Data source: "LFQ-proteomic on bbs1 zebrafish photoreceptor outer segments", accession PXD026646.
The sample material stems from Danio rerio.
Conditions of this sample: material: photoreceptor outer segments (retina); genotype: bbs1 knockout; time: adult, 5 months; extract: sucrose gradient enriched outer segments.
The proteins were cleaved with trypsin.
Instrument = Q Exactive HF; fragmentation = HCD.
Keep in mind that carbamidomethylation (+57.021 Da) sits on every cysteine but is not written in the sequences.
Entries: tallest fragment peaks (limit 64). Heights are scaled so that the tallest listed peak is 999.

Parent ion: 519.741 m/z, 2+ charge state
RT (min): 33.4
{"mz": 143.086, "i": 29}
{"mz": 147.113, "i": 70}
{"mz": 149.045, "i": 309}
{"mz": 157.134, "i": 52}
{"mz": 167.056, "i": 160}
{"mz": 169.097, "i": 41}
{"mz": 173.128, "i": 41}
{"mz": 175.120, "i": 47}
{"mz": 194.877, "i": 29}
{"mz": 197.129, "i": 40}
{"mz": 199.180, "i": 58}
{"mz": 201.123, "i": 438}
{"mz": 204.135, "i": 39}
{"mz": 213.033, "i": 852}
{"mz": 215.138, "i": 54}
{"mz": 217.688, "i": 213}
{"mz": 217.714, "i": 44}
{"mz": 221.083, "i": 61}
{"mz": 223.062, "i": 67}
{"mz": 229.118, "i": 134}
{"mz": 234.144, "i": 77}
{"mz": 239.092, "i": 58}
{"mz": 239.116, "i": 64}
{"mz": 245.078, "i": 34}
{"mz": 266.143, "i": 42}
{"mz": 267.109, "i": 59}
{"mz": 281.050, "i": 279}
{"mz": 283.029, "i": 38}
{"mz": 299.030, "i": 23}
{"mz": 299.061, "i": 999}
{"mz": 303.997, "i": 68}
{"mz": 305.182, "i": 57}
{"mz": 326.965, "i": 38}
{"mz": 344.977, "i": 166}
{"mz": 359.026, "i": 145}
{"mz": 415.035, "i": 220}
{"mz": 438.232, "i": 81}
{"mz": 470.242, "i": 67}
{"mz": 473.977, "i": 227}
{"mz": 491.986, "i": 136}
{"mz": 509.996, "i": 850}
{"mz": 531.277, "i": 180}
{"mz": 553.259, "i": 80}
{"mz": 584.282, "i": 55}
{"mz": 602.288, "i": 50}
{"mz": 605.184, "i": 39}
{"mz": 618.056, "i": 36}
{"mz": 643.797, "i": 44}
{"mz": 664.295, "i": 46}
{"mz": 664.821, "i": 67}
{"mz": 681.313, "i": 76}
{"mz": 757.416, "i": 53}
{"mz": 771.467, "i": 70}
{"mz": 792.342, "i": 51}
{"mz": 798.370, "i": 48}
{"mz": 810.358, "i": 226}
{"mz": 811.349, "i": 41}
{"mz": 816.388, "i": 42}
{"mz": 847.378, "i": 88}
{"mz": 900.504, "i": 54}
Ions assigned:
- y1 +K, 147.11
- y2 +S, 234.14
- y4 +GF, 438.23
- y5 +D, 553.26
- y6 +Q, 681.31
- y7 +E, 810.36
- b2 +DL, 229.12
- y6-NH3, 664.30
- y7-H2O, 792.34
- a2, 201.12
Putative peptide: DLEQDGFSK 99%
Modified residues: none
Backbone bonds with an ion: 6 of 8
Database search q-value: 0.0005
Precursor neutral mass: 1037.467 Da